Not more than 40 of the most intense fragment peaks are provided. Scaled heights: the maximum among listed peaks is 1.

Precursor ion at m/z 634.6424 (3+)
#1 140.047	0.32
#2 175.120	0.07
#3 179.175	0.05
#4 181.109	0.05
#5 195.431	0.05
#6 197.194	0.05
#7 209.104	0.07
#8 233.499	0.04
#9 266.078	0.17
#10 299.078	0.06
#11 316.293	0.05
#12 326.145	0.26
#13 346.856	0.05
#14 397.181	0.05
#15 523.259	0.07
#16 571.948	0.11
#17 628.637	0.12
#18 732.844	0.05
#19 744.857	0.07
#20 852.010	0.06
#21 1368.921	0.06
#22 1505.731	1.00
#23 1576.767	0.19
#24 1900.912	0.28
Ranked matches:
- TSHAPQNHQQHLSFNR (strong)
Mods: none | Molecular formula: C80H120N30O25 | Monoisotopic mass: 1900.9041 Da | Explained intensity: 61% | Backbone bonds with an ion: 5 of 15 | Precursor neutral mass: 1900.905 Da | Order taken from the database: T1-S2, P5-L12, S13-N15
Ions assigned: y1 175.120; internal HA-CO 181.109; internal HA 209.104; b3 326.145; b4 397.181; y4 523.259; y14(3+) 571.948; precursor-H2O(3+) 628.637; y12-NH3(2+) 744.857; y12 1505.731; y13 1576.767

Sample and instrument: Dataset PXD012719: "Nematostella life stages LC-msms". Source organism: Nematostella vectensis. Digestion of the proteins employed trypsin. The instrument in this experiment was Q Exactive. The peak lists were processed by MaxQuant, which moves fragments of known charge to their 1+ m/z.